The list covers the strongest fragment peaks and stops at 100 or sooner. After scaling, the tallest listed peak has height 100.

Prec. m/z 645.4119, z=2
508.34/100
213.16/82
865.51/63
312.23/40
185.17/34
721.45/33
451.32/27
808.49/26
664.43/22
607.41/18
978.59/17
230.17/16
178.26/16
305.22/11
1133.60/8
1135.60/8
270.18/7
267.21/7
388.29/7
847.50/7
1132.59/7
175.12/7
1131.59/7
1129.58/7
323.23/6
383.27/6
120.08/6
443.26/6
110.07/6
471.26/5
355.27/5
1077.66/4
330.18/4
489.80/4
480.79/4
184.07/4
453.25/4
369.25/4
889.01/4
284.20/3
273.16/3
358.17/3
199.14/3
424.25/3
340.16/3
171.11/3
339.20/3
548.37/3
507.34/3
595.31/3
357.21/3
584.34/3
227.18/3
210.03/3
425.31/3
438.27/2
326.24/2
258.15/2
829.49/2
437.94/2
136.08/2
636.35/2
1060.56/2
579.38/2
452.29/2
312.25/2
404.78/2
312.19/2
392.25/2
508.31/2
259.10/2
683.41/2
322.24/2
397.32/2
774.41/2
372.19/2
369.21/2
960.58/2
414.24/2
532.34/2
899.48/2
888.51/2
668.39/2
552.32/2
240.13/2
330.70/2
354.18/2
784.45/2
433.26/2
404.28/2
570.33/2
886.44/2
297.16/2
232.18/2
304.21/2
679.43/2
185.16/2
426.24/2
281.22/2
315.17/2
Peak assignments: 171.11 [int. LG]; 185.17 [a2]; 199.14 [int. VV]; 213.16 [b2]; 240.13 [int. LGS-H2O]; 258.15 [int. LGS]; 259.10 [int. GSGG]; 270.18 [int. VLG]; 305.22 [tag ion]; 312.23 [b3]; 315.17 [int. LGSG]; 357.21 [int. VLGS]; 369.25 [int. VVLG]; 397.32 [a4]; 424.25 [y7-H2O++]; 425.31 [b4]; 433.26 [y7++]; 451.32 [y1]; 480.79 [y8-H2O++]; 489.80 [y8++]; 508.34 [y2]; 607.41 [y3]; 664.43 [y4]; 683.41 [b8]; 721.45 [y5]; 808.49 [y6]; 847.50 [y7-H2O]; 865.51 [y7]; 960.58 [y8-H2O]; 978.59 [y8]; 1077.66 [y9]
What it could be:
1. LVVLGSGGVGK(+304.21) | 0.70
2. LVVIGSGGVGK(+304.21) | 0.25
Mass alone cannot separate the I and L versions.

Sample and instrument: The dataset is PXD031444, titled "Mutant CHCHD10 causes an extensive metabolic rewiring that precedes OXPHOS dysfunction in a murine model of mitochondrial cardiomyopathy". Organism(s): Mus musculus. Proteins were proteolysed with trypsin. These are HCD spectra acquired on Orbitrap Fusion Lumos.